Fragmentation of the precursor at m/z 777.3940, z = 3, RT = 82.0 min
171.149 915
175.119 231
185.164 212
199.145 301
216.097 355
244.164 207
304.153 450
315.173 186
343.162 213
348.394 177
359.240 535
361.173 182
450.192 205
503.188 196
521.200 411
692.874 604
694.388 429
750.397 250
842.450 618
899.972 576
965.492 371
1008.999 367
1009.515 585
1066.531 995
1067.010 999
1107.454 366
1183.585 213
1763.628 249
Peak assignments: {"y1 +R": 175.12, "y3 +AL": 359.24, "y11^2": 692.87, "y12^2 +D": 750.40, "y14^2 +AL": 842.45, "y15^2 +D": 899.97, "y16^2 +M": 965.49, "y17^2 +S": 1009.00, "y18^2 +D": 1066.53, "b2 +VV": 199.15, "a2": 171.15}
Candidate: VVDSMDALDK[+42.0106]VVQEREDALR
Estimated probability: 90%
Theoretical neutral mass: 2329.1584 Da
Precursor error: +0.8 ppm
Share of listed intensity explained: 51%
Backbone bonds with an ion: 9 of 19
Species: Homo sapiens
Observed mass: 2329.160 Da

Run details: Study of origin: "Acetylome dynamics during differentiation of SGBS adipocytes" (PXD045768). Sampled organism(s): Homo sapiens. Sample conditions: strain: SGBS; material: differentiating adipocytes (cells); treatment: adipogenic differentiation; extract: acetyl-lysine immunoaffinity enriched peptides. Protease for the digest: trypsin. The spectra were recorded on Q Exactive HF.